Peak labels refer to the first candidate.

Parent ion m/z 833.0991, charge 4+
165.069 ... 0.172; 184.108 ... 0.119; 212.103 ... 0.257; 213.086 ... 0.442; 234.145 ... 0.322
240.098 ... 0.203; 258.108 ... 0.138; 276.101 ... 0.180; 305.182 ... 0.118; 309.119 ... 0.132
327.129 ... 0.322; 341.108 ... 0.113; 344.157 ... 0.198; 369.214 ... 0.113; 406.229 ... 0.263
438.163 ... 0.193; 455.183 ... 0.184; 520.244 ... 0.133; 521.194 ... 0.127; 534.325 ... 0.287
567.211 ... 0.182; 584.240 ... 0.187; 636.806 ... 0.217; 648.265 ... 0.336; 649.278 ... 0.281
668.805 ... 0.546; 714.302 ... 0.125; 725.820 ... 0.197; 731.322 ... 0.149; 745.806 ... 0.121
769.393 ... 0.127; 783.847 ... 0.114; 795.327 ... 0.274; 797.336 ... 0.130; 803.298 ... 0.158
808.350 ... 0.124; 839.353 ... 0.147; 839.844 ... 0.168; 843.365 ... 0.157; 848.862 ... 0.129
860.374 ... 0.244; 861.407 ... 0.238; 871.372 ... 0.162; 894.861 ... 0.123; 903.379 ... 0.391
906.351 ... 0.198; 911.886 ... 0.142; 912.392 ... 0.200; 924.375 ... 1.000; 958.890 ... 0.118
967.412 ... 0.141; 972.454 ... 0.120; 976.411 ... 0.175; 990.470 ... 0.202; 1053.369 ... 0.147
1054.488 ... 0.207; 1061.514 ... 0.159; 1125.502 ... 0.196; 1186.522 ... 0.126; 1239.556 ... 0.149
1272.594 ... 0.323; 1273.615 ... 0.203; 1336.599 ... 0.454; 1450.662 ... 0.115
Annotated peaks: y2 +SK 234.145, y3 +A 305.182, y4 +T 406.229, y5 +K 534.325, y9 1054.488, y10 +A 1125.502, y11 +N 1239.556, y12 +P 1336.599, y12++ 668.805, y13 +N 1450.662, y13++ 725.820, y16++ +QED 911.886, y17++ +E 976.411, b2 +M(+15.99)Q 276.101, b5 +KDE 648.265, b6 +F 795.327, b7 +E 924.375, y9-CH4SO 990.470, y10-CH4SO 1061.514, y12-CH4SO++ 636.806, y15-NH3++ 839.353, y16-NH3++ 903.379, y17-H2O++ 967.412, b2-CH4SO 212.103, b7-CH4SO 860.374, b7-H2O 906.351, int. PD 213.086, int. QE-H2O 240.098, int. QE 258.108, int. PDN 327.129, y16++ iso1 912.392
Candidate: M(+15.99)QKDEFEPDNQEQEDNPNAEM(+15.99)EDKTASK (near certain, 99%)
Modifications: oxidation on M1 and oxidation on M21
Formula: C133H205N37O59S2
Calculated mass: 3328.3620 Da
Matched intensity: 61%
Bonds covered: 15 of 27
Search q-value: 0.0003
Protein match: SPARC-like protein 1 (SPARCL1, A0A6J2DC08)
Position in protein: 265-292
Organism: Zalophus californianus
Observed mass: 3328.367 Da
Order not fixed by the main ion series: M1-Q2, K3-E5, P8-Q11, Q13-D15, E20-D23, S27-K28

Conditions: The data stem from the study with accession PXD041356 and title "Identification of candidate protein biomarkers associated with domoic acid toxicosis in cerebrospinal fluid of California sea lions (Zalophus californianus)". Sample: Zalophus californianus. The sample: material: cerebrospinal fluid; setting: stranded animals in rehabilitation, collected post-mortem. The peptides result from digestion with trypsin. Instrument = Orbitrap Fusion Lumos.